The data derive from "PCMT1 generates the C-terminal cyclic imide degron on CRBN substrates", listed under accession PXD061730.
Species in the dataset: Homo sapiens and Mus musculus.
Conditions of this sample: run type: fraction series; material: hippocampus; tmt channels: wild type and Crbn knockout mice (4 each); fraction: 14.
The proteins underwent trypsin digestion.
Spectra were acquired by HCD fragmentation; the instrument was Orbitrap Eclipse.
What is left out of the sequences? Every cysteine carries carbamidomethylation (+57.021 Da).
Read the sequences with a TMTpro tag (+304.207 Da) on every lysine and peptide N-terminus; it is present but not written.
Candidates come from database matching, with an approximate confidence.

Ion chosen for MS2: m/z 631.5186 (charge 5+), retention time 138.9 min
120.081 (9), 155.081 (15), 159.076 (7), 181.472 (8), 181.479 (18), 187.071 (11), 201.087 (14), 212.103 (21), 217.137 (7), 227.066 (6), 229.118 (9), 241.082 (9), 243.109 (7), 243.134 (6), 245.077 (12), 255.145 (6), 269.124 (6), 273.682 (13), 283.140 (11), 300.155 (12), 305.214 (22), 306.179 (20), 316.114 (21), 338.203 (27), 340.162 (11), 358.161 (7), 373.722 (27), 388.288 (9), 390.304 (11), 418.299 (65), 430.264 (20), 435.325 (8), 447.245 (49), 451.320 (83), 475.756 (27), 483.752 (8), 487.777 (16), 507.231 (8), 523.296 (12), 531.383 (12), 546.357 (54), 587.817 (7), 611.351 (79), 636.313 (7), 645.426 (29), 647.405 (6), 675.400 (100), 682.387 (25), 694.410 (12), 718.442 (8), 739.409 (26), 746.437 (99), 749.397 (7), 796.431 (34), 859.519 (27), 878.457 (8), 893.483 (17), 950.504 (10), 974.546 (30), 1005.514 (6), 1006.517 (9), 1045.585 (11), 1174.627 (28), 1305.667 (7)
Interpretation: LQEALDAEMLEDEAGVGGAGPGGACK, 0.99
Formula: C120[13C]14H219N31[15N]4O47S2 | Calculated mass: 3152.5615 Da | Explained intensity: 76% | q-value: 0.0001 | Neutral mass: 3152.557 Da
Assignments: 155.081: internal GP | 159.076: internal DA-CO | 187.071: internal DA | 201.087: internal EA | 212.103: internal GPG | 227.066: internal ED-H2O | 229.118: internal LD | 243.109: internal GGAG | 243.134: internal LE | 245.077: internal ED | 269.124: internal GPGG | 283.140: internal GAGP | 300.155: internal ALD | 305.214: tag ion | 306.179: y2++ | 316.114: internal DAE | 358.161: internal LED | 390.304: a1 | 418.299: b1 | 447.245: y6++ | 451.320: y1 | 475.756: y7++ | 546.357: b2 | 611.351: y2 | 647.405: a3 | 675.400: b3 | 682.387: y3 | 718.442: a4 | 739.409: y4 | 746.437: b4 | 796.431: y5 | 859.519: b5 | 893.483: y6 | 950.504: y7 | 974.546: b6 | 1045.585: b7 | 1174.627: b8 | 1305.667: b9